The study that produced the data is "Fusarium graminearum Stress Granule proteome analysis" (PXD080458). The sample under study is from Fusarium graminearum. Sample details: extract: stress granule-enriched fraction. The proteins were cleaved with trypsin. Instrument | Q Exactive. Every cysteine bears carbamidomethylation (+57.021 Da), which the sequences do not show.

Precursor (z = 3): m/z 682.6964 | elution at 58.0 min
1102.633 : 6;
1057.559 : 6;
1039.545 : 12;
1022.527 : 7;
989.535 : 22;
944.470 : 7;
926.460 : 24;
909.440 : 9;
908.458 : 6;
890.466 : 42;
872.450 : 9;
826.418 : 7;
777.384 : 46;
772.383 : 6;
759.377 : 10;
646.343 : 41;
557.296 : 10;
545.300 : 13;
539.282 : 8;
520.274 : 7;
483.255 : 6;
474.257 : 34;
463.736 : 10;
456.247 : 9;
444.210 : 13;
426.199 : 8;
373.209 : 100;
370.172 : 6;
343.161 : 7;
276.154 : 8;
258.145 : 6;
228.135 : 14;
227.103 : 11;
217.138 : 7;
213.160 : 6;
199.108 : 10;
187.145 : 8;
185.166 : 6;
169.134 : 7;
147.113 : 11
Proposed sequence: LNDTIGGTATLVLMTATPEK
Confidence: 99%
Formula: C88H152N22O31S; Monoisotopic mass: 2045.0715 Da; Explained intensity: 85%; Observed mass: 2045.067 Da; Order taken from the database: L1-N2, G6-T8, A9-T10
Peak labels: 373.209 y3, 777.384 y7, 890.466 y8, 646.343 y6, 474.257 y4, 926.460 b10-H2O, 989.535 y9, 228.135 b2, 444.210 b4, 545.300 y5, 1039.545 b11-H2O, 147.113 y1, 227.103 int(PE), 759.377 y7-H2O, 199.108 int(TP), 557.296 b5, 456.247 y4-H2O, 872.450 y8-H2O, 276.154 y2, 539.282 b5-H2O, 426.199 b4-H2O, 944.470 b10, 343.161 b3, 213.160 int(LV), 258.145 y2-H2O, 772.383 b8, 185.166 int(LV-CO), 1057.559 b11